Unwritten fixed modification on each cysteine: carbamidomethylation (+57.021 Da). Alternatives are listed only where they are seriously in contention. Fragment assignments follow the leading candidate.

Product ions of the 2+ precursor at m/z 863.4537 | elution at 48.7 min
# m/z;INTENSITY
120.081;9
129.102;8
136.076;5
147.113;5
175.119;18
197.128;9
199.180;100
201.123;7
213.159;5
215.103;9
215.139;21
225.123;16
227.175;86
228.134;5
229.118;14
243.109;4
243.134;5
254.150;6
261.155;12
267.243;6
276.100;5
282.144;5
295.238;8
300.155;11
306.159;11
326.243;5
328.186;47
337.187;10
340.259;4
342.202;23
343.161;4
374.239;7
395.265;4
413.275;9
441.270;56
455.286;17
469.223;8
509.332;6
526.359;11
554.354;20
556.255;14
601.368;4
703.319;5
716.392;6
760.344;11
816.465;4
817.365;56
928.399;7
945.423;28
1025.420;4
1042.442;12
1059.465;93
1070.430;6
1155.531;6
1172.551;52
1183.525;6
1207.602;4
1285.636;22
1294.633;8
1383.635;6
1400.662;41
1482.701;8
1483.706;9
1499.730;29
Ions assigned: 199.180 (a2+), 1059.465 (y9+), 227.175 (b2+), 441.270 (b4+), 817.365 (y7+), 1172.551 (y10+), 328.186 (int. IVD), 1400.662 (y12+), 1499.730 (y13+), 945.423 (y8+), 342.202 (int. DLI), 1285.636 (y11+), 554.354 (b5+), 175.119 (y1+), 229.118 (int. DL), 556.255 (y4+), 1042.442 (y9-NH3+), 760.344 (y6+), 306.159 (y2+), 526.359 (a5+), 413.275 (a4+), 120.081 (imm. F), 215.103 (int. VD), 1483.706 (y13-NH3+ M+1), 469.223 (y3+), 1482.701 (y13-NH3+), 928.399 (y8-NH3+), 201.123 (int. DL-CO), 1155.531 (y10-NH3+), 1383.635 (y12-NH3+), 213.159 (int. IV), 228.134 (int. IN), 703.319 (y5+), 326.243 (b3+), 136.076 (imm. Y), 243.109 (int. NQ)
Potential peptides:
1. LIVDLINQGGFSYMR: firm
PTMs: none
Formula: C78H124N20O22S
Monoisotopic mass: 1724.8920 Da
Protein: Ketol-acid reductoisomerase (NADP(+)) (ilvC, A3DIE1)
Location: 234-248
Order not shown by the fragments: none

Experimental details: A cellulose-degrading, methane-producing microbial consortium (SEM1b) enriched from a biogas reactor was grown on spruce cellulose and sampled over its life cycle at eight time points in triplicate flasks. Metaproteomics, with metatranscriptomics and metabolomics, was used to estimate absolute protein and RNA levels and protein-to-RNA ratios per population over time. The sample: organism: SEM1b microbial consortium (Ruminiclostridium thermocellum, Coprothermobacter proteolyticus, Methanothermobacter thermautotrophicus and others); material: cells from culture; medium: spruce cellulose medium; time: 13 h. Digestion: trypsin. Fragmentation: HCD; instrument: Q Exactive.